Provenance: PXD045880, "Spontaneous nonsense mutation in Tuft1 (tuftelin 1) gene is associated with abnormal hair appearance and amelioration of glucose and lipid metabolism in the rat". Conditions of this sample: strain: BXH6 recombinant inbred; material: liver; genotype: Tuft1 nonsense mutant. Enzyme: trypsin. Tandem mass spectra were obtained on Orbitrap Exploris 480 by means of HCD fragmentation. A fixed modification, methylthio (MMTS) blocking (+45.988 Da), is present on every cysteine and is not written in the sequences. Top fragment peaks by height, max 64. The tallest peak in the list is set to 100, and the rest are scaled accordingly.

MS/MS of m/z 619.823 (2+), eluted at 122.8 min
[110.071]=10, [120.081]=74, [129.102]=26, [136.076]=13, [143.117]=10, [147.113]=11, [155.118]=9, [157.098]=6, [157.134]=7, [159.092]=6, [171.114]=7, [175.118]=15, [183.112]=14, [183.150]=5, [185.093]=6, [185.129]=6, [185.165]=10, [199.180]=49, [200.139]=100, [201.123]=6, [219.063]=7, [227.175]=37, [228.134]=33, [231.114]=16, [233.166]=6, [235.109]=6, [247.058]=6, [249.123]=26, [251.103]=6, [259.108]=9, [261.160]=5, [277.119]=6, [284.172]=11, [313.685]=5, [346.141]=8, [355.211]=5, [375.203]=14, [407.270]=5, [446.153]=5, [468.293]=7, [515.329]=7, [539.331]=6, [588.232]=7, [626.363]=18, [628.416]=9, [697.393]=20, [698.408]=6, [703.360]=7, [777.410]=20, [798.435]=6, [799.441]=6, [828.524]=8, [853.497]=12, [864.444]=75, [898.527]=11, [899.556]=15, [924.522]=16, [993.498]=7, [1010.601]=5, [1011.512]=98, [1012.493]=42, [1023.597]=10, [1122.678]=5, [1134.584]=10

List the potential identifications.
NLFSCINLLR
Certainty: 0.99
Other possibilities: none

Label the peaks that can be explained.
F immonium 120.081
y1 175.118
int(LL-CO) 199.180
a2 200.139
int(LL) 227.175
b2 228.134
int(LF-CO) 233.166
int(FS) 235.109
int(LF) 261.160
b3 375.203
y4 515.329
y5 628.416
y6 777.410
y7 864.444
y8-H2O 993.498
y8 1011.512